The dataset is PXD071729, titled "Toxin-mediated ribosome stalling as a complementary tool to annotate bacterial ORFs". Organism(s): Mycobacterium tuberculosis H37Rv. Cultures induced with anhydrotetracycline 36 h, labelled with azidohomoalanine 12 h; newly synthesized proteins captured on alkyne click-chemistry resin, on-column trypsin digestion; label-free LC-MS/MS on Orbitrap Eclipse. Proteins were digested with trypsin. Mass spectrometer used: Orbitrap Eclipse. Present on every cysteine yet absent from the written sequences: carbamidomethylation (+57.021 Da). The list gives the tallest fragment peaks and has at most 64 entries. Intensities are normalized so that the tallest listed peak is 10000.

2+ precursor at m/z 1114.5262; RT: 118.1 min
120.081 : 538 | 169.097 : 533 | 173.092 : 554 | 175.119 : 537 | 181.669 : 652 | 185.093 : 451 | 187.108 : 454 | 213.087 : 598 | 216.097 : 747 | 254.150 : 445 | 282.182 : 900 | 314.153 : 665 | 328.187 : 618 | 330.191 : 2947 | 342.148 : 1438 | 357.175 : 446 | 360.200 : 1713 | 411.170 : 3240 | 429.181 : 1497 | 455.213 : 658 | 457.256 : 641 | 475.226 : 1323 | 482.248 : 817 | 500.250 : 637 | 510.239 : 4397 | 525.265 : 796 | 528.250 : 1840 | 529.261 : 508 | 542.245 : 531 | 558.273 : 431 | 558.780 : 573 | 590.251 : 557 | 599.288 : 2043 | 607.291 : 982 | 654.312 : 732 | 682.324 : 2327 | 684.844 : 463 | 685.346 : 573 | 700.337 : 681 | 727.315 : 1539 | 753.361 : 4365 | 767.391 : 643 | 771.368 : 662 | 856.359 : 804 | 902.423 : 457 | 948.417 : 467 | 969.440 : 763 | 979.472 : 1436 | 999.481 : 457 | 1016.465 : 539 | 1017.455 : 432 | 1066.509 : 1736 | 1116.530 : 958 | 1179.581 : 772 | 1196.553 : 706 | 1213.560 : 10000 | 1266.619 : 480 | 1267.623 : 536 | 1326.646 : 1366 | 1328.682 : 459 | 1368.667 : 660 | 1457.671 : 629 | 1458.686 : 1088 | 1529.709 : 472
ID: [-17.0265]-QMVSVATAMIPFLEHDDANR
P(correct): 99%
Modifications: cyclisation to pyroglutamate on the N-terminus
Precursor mass error: -1.0 ppm
Explained intensity: 65%
Bond coverage: 15 of 19
Measured neutral mass: 2227.038 Da
Residues the ladder does not order: Q1-V3, P11-F12, A18-N19
Peaks accounted for: 120.081 is F immonium; 169.097 is internal VS-H2O; 173.092 is internal AT; 175.119 is y1; 187.108 is internal VS; 314.153 is a3; 342.148 is b3; 360.200 is y3; 411.170 is b4-H2O; 429.181 is b4; 475.226 is y4; 500.250 is a5; 510.239 is b5-H2O; 528.250 is b5; 590.251 is y5; 599.288 is b6; 607.291 is y10++; 682.324 is b7-H2O; 700.337 is b7; 727.315 is y6; 753.361 is b8-H2O; 771.368 is b8; 856.359 is y7; 902.423 is b9; 969.440 is y8; 1213.560 is y10; 1326.646 is y11; 1457.671 is y12; 1458.686 is y12 M+1